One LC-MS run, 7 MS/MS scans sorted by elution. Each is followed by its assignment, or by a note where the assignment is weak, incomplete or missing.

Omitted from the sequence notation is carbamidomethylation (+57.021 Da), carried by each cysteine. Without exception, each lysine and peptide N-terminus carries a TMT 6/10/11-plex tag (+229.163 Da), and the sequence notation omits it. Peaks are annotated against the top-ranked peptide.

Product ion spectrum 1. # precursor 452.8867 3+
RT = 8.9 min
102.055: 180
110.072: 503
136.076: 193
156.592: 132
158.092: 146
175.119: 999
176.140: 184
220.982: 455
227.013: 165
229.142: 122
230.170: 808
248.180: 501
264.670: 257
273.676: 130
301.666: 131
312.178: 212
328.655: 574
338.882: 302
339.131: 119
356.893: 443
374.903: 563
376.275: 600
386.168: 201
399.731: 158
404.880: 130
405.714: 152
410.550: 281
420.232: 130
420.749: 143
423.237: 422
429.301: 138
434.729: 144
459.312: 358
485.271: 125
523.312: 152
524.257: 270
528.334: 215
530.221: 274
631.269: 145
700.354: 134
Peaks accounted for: no ion series assigned
Best candidate: unassigned

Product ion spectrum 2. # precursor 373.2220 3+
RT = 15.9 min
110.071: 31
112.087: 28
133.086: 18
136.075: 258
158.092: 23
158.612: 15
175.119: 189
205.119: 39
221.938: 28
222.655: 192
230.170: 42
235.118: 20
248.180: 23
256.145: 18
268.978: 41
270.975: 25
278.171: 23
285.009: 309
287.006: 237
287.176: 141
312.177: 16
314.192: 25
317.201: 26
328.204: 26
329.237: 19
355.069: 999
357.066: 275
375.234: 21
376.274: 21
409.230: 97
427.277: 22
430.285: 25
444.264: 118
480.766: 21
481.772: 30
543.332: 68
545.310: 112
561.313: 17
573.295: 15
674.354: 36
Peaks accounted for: y1 +R = 175.119 | y3++ +IR = 222.655 | y4++ +E = 287.176 | b1 +S = 317.201 | b2 +L = 430.285 | b3 +D = 545.310 | b4 +E = 674.354 | y1-NH3 = 158.092 | y2-NH3 = 314.192 | y3-NH3 = 427.277 | y4-H2O++ = 278.171 | imm(R-NH3) = 112.087 | whole tag = 230.170
Best candidate: SLDEIRR
Est. probability: 85%
Formula: C44[13C]4H85N14[15N]O15; Monoisotopic mass: 1116.6454 Da; Protein match: DNA-directed RNA polymerase subunit alpha (rpoA, A0A6P1ZEJ3)

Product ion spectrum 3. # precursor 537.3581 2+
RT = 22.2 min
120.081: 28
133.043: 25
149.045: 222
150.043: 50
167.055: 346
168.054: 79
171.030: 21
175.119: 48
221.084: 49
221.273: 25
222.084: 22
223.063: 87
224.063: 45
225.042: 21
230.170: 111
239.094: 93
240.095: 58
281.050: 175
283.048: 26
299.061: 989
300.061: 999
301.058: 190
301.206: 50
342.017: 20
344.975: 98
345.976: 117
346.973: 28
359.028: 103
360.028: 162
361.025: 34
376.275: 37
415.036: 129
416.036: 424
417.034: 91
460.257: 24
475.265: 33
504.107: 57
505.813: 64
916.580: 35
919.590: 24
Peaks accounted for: no ion series assigned
Best candidate: unidentified

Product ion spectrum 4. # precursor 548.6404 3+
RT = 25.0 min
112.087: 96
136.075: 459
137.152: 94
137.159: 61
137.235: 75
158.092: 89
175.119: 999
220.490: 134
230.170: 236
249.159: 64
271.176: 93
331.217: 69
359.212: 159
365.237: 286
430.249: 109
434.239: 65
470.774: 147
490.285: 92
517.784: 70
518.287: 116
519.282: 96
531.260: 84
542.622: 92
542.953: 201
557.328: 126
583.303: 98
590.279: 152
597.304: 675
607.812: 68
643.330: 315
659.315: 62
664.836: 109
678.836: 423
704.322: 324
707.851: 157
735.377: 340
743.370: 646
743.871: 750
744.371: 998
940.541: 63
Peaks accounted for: y1 +R = 175.119 | y9++ = 557.328 | b3 +GED = 531.260 | b4 +Q = 659.315 | y1-NH3 = 158.092 | imm(R-NH3) = 112.087 | imm(Y) = 136.075 | whole tag = 230.170
Best candidate: GEDQLAIRPYPR
Est. probability: 30%

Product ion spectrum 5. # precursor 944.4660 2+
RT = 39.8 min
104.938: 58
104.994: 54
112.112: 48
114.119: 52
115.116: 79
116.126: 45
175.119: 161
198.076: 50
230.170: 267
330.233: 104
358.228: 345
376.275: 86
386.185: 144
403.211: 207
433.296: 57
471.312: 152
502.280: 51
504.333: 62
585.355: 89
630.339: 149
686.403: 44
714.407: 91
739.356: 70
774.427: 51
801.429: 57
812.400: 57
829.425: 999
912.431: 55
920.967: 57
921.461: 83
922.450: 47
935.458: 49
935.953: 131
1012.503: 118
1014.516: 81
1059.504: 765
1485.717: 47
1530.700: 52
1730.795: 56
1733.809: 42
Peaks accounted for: no ion series assigned
Best candidate: not identified

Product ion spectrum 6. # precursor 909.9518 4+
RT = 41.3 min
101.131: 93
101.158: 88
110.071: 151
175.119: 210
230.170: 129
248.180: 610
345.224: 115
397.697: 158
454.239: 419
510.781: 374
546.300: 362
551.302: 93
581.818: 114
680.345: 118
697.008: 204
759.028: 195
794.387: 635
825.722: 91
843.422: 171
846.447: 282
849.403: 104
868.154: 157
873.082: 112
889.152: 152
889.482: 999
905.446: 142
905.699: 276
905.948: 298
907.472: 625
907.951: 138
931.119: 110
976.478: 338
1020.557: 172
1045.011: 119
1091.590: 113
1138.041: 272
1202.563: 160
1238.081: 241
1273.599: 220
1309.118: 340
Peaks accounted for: no ion series assigned
Best candidate: unidentified

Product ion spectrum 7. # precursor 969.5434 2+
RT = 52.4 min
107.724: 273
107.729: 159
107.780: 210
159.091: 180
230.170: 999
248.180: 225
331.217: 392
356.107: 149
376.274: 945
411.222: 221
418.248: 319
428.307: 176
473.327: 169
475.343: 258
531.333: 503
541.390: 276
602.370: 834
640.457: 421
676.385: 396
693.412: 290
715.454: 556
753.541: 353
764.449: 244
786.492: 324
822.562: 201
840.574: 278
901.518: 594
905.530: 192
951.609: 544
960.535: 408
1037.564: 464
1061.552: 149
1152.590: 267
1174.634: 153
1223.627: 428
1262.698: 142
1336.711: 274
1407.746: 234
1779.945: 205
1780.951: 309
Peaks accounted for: no ion series assigned
Best candidate: none found

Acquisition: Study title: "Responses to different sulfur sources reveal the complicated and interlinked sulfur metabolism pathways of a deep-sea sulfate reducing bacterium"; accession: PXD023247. The sample under study is from Oceanidesulfovibrio marinus. Digestion enzyme: trypsin. The mass spectrometer used was Q Exactive Plus, with HCD as the fragmentation method.